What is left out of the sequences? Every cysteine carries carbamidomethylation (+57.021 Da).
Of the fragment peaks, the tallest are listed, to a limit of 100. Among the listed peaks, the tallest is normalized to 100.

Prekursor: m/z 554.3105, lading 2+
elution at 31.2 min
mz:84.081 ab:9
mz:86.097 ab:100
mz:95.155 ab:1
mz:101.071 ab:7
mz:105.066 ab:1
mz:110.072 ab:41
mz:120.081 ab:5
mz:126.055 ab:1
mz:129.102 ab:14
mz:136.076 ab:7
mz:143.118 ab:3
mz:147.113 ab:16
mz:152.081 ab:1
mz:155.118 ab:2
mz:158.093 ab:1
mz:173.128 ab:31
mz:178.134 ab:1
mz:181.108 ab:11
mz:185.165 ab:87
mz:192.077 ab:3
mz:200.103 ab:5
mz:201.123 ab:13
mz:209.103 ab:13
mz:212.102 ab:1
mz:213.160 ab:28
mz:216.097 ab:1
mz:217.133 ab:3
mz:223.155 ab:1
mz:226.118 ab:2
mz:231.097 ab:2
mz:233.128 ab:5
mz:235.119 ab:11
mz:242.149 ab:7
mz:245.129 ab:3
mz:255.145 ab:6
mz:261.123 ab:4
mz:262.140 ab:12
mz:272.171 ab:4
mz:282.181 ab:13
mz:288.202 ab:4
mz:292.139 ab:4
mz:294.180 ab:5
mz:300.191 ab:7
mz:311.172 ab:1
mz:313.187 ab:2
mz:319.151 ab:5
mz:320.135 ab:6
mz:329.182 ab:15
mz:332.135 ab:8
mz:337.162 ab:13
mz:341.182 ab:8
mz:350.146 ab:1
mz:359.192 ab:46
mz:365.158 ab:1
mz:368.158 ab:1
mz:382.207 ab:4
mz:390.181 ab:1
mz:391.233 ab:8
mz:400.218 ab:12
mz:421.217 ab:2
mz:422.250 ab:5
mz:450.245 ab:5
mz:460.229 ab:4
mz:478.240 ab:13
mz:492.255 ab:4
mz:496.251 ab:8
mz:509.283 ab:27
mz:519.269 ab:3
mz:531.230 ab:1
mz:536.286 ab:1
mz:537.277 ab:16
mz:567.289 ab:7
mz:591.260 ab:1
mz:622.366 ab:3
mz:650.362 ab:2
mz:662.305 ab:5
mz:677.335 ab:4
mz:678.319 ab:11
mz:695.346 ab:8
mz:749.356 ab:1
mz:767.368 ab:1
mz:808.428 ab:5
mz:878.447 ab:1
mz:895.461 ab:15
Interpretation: VLSIQAHPDK 0.99
Modified residues: none | Calculated monoisotopic mass: 1106.6084 Da | Precursor mass error: -1.8 ppm | Explained intensity: 76% | Bond coverage: 8 of 9 | Measured neutral mass: 1106.606 Da
Peak annotations:
86.097  L/I immonium
185.165  a2+
359.192  y3+
110.072  H immonium
173.128  internal LS-CO
213.160  b2+
147.113  y1+
895.461  y8+
329.182  internal SIQ
129.102  y1-H2O+
209.103  internal AH
337.162  internal QAH
282.181  b3-H2O+
478.240  y4-H2O+
201.123  internal LS
400.218  internal SIQA
262.140  y2+
235.119  internal HP
181.108  internal AH-CO
678.319  y6-NH3+
84.081  K-NH3 immonium
695.346  y6+
496.251  y4+
341.182  y3-H2O+
101.071  Q immonium
567.289  y5+
300.191  b3+
242.149  internal IQ
200.103  internal QA
450.245  internal IQAH
808.428  y7+
677.335  y6-H2O+
313.187  internal IQA
350.146  internal HPD
311.172  internal SIQ-H2O

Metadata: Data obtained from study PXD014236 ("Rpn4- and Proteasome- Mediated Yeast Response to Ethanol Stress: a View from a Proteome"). Taxon: Saccharomyces cerevisiae. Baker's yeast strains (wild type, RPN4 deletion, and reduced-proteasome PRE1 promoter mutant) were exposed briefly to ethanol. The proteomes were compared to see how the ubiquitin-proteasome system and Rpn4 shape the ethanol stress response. Sample details: medium: YPD. Proteins were subjected to digestion with trypsin. Acquired on Q Exactive HF.